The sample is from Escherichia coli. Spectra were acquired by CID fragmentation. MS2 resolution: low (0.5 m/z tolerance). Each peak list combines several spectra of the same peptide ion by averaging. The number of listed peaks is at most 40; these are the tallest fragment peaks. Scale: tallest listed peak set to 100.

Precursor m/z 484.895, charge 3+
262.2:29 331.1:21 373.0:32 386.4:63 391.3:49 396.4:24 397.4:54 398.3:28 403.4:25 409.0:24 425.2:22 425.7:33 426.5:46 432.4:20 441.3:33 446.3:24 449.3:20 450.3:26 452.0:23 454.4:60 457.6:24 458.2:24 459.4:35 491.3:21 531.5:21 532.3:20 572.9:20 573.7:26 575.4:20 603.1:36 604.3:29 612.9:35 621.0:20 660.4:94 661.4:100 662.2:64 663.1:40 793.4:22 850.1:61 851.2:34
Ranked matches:
1. M[Oxidation]AVAESGMGIVEDK [0.80]
2. MAVAESGM[Oxidation]GIVEDK [0.20]
Protein match: Bifunctional aldehyde-alcohol dehydrogenase AdhE (adhE, P0A9Q7)
Protein positions: 52-65
Organism: Escherichia coli
Peak assignments, assuming the first:
262.2,y(2)
391.3,y(3)
396.4,y(7)²⁺
397.4,b(8)²⁺
425.2,y(8)²⁺
425.7,b(9)²⁺
603.1,y(5)
660.4,y(6)
793.4,b(8)